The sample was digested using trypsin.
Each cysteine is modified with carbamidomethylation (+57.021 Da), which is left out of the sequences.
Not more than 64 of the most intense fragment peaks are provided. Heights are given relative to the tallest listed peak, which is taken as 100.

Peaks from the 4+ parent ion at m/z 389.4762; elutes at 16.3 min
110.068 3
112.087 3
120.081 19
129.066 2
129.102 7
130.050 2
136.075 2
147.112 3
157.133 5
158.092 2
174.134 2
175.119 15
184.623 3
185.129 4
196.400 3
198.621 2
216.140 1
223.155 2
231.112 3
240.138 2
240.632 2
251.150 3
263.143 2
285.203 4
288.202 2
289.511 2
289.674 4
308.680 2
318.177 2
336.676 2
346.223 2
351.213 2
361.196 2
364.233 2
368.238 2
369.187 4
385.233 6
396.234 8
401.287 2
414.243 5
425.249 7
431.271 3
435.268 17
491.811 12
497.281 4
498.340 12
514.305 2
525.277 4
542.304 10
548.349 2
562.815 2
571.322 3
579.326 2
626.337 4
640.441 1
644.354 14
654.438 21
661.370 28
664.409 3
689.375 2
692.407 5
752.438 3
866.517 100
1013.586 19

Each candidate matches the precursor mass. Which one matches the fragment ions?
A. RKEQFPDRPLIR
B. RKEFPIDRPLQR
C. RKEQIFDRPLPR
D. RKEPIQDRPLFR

Candidate A, RKEQFPDRPLIR. The b and y ion matches total 14 for A, 4 for B, 6 for C and 6 for D.

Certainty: 99%
Labelled peaks:
175.12	y1
288.20	y2
401.29	y3
498.34	y4
654.44	y5
385.23	y6^2
866.52	y7
289.51	y7^3
1013.59	y8
571.32	y9^2
285.20	b2
414.24	b3
542.30	b4
689.38	b5
158.09	y1-NH3
752.44	y6-NH3
425.25	y7-NH3^2
562.82	y9-NH3^2
396.23	b3-H2O
198.62	b3-H2O^2
525.28	b4-NH3
263.14	b4-NH3^2
336.68	b5-NH3^2
514.31	a4
369.19	int(PDR)
579.33	int(PDRPL)
692.41	int(PDRPLI)
112.09	imm. R-NH3
120.08	imm. F